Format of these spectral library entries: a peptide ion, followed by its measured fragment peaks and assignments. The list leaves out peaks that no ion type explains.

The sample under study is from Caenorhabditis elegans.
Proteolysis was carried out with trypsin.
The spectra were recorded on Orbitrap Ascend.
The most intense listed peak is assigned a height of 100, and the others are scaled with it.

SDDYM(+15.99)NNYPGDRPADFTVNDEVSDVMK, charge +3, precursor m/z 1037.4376
* 129.102=3 [y1-18]
* 136.076=4 [Imm-Y]
* 147.113=4 [y1]
* 203.067=3 [b2]
* 278.153=5 [y2]
* 318.093=10 [b3]
* 377.221=4 [y3]
* 539.192=2 [internal YM(+15.99)NN]
* 579.282=7 [y5]
* 610.180=3 [b5-18]
* 628.190=7 [b5]
* 678.348=3 [y6]
* 807.394=5 [y7]
* 833.883=3 [y15^2+]
* 839.249=11 [b7-17]
* 856.280=5 [b7]
* 911.933=10 [y16^2+]
* 922.416=3 [y8]
* 955.344=3 [b8-64]
* 997.960=4 [y18^2+]
* 1001.326=4 [b8-18]
* 1002.320=10 [b8-17]
* 1016.106=4 [p-64^3+]
* 1019.337=15 [b8]
* 1031.761=10 [p-17^3+]
* 1046.485=100 [y19^2+]
* 1128.017=20 [y20^2+]
* 1135.529=8 [y10]
* 1185.041=12 [y21^2+]
* 1236.577=6 [y11]
* 1242.059=14 [y22^2+]
* 1242.560=24 [y22^2+ M+1]
* 1283.581=3 [y23-64^2+]
* 1315.578=6 [y23^2+]
* 1316.083=14 [y23^2+ M+1]
* 1383.651=9 [y12]
* 1444.546=3 [b12]
* 1498.675=2 [y13]
Certainty: near certain, 99%

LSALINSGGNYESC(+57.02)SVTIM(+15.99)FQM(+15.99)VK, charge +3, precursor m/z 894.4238
* 120.081=21 [Imm-F]
* 129.102=24 [y1-18]
* 130.086=16 [y1-17]
* 136.076=39 [Imm-Y]
* 147.113=23 [y1]
* 173.128=12 [a2]
* 246.181=11 [y2]
* 254.149=35 [b3-18]
* 272.160=26 [b3]
* 357.250=17 [a4]
* 385.245=38 [b4]
* 393.216=16 [y3]
* 498.326=19 [b5]
* 604.343=11 [y5-64]
* 668.339=28 [y5]
* 815.376=63 [y6]
* 864.457=18 [y7-64]
* 910.465=14 [b10-17]
* 927.485=11 [b10]
* 928.464=45 [y7]
* 1029.508=100 [y8]
* 1090.547=13 [b11]
* 1128.574=19 [y9]
* 1215.602=25 [y10]
* 1219.580=15 [b12]
* 1375.638=12 [y11]
* 1462.664=21 [y12]
Certainty: near certain, 99%

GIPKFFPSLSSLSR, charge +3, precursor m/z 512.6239
* 120.081=15 [Imm-F]
* 143.118=60 [a2]
* 171.113=5 [b2]
* 173.128=5 [internal SL-28]
* 175.119=10 [y1]
* 183.149=5 [internal IP-28]
* 201.124=3 [internal SL]
* 211.144=4 [internal IP]
* 226.155=17 [internal PK]
* 245.125=4 [y2-17]
* 262.151=9 [y2]
* 373.224=10 [internal PKF]
* 375.235=15 [y3]
* 423.738=8 [y8^2+]
* 455.924=5 [y12^3+]
* 462.267=32 [y4]
* 520.292=14 [internal PKFF]
* 531.288=5 [y5-18]
* 543.329=5 [b5]
* 549.299=100 [y5]
* 634.854=5 [y11^2+]
* 662.383=22 [y6]
* 674.374=16 [y12-18^2+]
* 683.380=39 [y12^2+]
* 690.397=19 [b6]
* 704.375=13 [internal PKFFPS]
* 731.404=3 [y7-18]
* 749.414=18 [y7]
* 828.458=7 [y8-18]
* 846.469=26 [y8]
* 856.471=20 [b8-18]
* 874.483=15 [b8]
* 987.566=3 [b9]
* 993.533=9 [y9]
* 1122.597=4 [y10-18]
* 1140.604=18 [y10]
Certainty: near certain, 99%